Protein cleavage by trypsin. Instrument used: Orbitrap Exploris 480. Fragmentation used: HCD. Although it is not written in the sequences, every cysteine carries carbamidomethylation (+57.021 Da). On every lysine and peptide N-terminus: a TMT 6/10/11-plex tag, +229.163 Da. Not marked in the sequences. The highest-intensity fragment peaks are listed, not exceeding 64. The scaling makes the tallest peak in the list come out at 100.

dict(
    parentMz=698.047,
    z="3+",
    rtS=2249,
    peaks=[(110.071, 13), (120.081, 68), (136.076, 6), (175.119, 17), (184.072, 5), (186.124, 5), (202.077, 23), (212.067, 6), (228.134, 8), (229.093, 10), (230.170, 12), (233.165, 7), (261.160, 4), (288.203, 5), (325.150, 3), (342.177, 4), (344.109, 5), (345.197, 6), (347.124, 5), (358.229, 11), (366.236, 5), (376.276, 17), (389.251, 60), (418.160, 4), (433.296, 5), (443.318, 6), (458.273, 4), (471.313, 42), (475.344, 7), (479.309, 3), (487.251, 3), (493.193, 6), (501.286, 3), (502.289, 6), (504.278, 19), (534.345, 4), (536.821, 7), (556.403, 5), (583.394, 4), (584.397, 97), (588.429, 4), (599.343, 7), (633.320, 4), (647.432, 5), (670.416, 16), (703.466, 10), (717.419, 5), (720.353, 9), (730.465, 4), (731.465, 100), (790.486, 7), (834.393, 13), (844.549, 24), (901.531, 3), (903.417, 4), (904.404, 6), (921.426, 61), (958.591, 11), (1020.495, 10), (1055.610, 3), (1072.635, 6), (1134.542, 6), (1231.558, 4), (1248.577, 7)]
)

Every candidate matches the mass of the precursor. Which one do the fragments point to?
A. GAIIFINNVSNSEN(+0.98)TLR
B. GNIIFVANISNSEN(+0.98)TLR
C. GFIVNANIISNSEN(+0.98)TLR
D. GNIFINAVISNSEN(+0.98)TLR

A, that is, GAIIFINNVSNSEN(+0.98)TLR. Tally of matched b and y ions: 18 for A, 8 for B, 8 for C and 8 for D.

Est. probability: 99%
Interpreted peaks: 120.081 -> imm. F, 175.119 -> y1, 186.124 -> y3-H2O^2, 228.134 -> internal-IN, 229.093 -> internal-NN, 230.170 -> tag ion, 233.165 -> internal-IF-CO, 261.160 -> internal-IF, 288.203 -> y2, 342.177 -> internal-INN, 358.229 -> b2, 389.251 -> y3, 443.318 -> a3, 471.313 -> b3, 487.251 -> y4-NH3, 504.278 -> y4, 556.403 -> a4, 584.397 -> b4, 633.320 -> y5, 703.466 -> a5, 720.353 -> y6, 731.465 -> b5, 834.393 -> y7, 844.549 -> b6, 903.417 -> y8-H2O, 904.404 -> y8-NH3, 921.426 -> y8, 958.591 -> b7, 1020.495 -> y9, 1055.610 -> b8-NH3, 1072.635 -> b8, 1134.542 -> y10, 1231.558 -> y11-NH3, 1248.577 -> y11